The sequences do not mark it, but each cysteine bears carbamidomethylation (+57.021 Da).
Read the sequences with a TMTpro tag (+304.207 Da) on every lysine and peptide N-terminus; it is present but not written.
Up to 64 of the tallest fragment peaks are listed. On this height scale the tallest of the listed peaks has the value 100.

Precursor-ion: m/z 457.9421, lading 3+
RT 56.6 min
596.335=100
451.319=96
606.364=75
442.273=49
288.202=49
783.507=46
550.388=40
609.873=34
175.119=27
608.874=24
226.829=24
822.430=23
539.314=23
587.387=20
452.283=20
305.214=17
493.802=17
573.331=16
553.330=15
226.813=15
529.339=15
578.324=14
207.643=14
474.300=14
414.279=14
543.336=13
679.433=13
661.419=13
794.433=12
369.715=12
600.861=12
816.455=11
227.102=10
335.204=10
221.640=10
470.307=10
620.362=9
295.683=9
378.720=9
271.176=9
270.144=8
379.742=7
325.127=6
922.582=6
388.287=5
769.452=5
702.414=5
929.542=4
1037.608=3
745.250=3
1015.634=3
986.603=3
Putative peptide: FSGPEVK
How sure: 0.99
Monoisotopic mass: 1370.8055 Da; Bond coverage: 6 of 6; Source protein: Nicotinate-nucleotide adenylyltransferase (Bd2547, Q6MK64); Measured neutral mass: 1370.804 Da; Order taken from the database: none
Labelled peaks: 596.335 = b3; 451.319 = y1; 550.388 = y2; 822.430 = b5; 539.314 = b2; 452.283 = b1; 305.214 = tag ion; 578.324 = b3-H2O; 679.433 = y3; 661.419 = y3-H2O; 794.433 = a5; 379.742 = y4-H2O(2+)

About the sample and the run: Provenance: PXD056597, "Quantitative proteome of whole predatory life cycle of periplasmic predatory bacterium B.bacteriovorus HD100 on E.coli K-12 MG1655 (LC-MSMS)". Species sampled: Bdellovibrio bacteriovorus HD100. The sample: strain: HD100 and K-12 MG1655; material: cell pellet; genotype: wild type; medium: Ca/HEPES buffer. Protease for the digest: trypsin. Instrument used: Orbitrap Fusion Lumos.